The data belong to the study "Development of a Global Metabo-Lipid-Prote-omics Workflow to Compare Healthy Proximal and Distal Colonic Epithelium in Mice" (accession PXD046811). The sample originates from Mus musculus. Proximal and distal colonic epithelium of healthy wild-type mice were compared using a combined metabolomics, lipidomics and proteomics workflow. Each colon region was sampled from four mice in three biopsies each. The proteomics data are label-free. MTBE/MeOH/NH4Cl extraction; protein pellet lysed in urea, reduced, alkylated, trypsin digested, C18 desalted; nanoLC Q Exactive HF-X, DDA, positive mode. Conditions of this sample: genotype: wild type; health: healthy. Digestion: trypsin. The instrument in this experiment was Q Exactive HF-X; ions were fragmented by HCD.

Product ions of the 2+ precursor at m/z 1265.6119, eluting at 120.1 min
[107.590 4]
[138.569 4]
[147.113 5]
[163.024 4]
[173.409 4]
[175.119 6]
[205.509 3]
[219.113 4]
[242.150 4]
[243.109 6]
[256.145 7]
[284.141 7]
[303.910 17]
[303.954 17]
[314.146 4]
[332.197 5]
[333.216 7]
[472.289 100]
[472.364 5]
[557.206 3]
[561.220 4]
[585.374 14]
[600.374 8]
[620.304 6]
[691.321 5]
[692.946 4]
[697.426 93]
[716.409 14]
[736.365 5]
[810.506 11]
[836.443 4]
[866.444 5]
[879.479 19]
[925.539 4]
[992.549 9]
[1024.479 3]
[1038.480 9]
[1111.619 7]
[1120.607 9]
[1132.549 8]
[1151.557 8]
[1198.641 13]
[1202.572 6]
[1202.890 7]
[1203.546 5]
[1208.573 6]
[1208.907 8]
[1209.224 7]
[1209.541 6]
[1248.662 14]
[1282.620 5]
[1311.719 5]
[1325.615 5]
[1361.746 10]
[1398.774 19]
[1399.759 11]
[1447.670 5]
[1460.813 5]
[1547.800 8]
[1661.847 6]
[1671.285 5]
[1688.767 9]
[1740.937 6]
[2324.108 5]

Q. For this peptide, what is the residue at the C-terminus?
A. Arginine [R].

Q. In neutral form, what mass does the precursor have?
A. By the relation M = (m/z − 1.00728) × 2, M is 2529.209 Da.

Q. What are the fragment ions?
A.
ion	m/z
y4	472.289
y7	879.479
y6	716.409
y10	1248.662
y5	585.374
y11	1361.746
y8	992.549
y9	1120.607
y1	175.119
b3	243.109
y21++	1208.573
y12	1460.813
b4	314.146
b6-H2O	557.206

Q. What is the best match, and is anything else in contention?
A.
#1 NAGATC[Carbamidomethyl]YMNSVIQQLYMIPSIR [99%]
Probably co-isolated: ILQSSSEVGYDAMLGDFVNMVEK [z=2] - y1 147.113, y5 620.304, y7 866.444, y11 1282.620, y15 1688.767